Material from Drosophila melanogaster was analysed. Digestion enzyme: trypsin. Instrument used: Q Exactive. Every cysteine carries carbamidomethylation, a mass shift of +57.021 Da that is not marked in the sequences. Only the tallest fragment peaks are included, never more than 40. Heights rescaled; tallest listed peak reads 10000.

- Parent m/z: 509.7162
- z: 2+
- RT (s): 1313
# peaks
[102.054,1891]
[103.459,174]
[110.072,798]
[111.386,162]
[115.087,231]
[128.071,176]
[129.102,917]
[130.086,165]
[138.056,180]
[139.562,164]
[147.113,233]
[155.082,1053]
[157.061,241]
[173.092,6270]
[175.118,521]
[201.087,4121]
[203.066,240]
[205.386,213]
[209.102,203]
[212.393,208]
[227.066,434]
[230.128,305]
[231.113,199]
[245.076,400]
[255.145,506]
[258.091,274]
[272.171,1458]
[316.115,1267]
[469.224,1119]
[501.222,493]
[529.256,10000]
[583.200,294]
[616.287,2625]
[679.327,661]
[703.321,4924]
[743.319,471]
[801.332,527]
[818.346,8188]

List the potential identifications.
AEDSSPCPR
Certainty: 99%
Competing matches: -

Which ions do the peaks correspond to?
175.12 [y1]; 272.17 [y2]; 529.26 [y4]; 616.29 [y5]; 703.32 [y6]; 818.35 [y7]; 201.09 [b2]; 316.12 [b3]; 255.15 [y2-NH3]; 173.09 [a2]; 203.07 [int. DS]; 227.07 [int. ED-H2O]; 245.08 [int. ED]; 258.09 [int. PC]; 102.05 [imm E]

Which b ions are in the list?
b2 and b3.

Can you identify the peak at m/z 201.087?
You are looking at b2 at m/z 201.087, which corresponds to the first 2 residues (AE), charge 1+.